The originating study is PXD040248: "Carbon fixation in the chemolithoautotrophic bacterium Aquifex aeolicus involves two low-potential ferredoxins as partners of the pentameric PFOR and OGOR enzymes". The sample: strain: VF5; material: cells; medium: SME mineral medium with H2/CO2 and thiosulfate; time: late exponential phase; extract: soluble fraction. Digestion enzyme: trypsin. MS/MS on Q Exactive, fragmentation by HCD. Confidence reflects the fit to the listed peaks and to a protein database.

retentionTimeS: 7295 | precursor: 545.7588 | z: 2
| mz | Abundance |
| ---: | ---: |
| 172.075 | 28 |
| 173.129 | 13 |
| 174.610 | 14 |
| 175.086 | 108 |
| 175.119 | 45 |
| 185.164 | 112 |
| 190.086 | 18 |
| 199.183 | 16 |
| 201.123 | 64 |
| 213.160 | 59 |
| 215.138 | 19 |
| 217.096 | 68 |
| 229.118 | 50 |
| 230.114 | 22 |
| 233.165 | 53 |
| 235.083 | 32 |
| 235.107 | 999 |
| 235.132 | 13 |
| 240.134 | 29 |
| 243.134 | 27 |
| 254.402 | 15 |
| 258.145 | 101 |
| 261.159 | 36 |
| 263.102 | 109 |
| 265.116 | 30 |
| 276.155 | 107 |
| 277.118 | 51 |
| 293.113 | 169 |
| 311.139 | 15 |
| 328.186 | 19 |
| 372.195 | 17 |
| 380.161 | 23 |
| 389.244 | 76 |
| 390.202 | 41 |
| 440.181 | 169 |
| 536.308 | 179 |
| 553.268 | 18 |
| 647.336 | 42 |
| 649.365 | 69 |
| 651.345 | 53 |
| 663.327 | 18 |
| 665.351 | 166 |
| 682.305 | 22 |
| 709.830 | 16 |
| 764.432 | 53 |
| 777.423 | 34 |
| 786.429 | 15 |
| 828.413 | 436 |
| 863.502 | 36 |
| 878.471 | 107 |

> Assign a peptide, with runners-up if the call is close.
DFYEFIEK 0.99

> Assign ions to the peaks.
276.155 → y2
389.244 → y3
536.308 → y4
665.351 → y5
828.413 → y6
263.102 → b2
258.145 → y2-H2O
647.336 → y5-H2O
235.107 → a2
215.138 → IE-CO internal
233.165 → FI-CO internal
243.134 → IE internal
261.159 → FI internal
265.116 → YE-CO internal
277.118 → EF internal
293.113 → YE internal
311.139 → FY internal
390.202 → EFI internal
440.181 → FYE internal
553.268 → YEFI internal

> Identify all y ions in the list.
y2, y3, y4, y5 and y6.

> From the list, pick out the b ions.
b2.

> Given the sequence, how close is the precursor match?
The theoretical m/z is 545.7582, which gives an error of +1.1 ppm.

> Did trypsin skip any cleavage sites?
Count: 0.